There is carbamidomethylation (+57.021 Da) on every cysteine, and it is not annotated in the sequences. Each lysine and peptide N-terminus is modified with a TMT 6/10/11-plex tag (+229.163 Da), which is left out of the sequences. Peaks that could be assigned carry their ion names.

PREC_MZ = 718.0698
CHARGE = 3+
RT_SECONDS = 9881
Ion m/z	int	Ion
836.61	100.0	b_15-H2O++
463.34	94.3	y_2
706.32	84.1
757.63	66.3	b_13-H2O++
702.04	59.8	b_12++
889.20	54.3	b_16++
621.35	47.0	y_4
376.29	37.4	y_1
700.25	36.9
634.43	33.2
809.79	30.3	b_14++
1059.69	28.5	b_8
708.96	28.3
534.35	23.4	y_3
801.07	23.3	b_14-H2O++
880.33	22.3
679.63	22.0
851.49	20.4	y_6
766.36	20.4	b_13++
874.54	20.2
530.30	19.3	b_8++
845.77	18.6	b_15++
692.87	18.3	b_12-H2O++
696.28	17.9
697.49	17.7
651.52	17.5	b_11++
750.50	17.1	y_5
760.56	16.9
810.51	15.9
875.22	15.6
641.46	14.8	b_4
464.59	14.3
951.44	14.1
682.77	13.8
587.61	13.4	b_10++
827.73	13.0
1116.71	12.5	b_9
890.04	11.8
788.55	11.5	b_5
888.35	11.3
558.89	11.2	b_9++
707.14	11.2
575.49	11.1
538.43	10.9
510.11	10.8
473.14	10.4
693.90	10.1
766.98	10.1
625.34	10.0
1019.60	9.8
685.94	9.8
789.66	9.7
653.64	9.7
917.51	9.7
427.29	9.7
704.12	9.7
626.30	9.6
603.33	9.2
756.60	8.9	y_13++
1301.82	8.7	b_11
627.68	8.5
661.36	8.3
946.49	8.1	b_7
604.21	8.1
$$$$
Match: VALQFTGLGGQTESASK
Conf.: 0.99
Formula: C89[13C]8H160N22[15N]2O30
Monoisotopic mass: 2151.1941 Da
Precursor mass error: -3.0 ppm

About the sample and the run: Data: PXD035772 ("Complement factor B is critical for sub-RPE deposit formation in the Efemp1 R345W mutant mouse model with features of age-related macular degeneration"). The sample comes from Mus musculus. The sample was digested using trypsin. Instrument = Orbitrap Fusion Lumos; fragmentation = CID. MS2 resolution: low (0.5 m/z tolerance).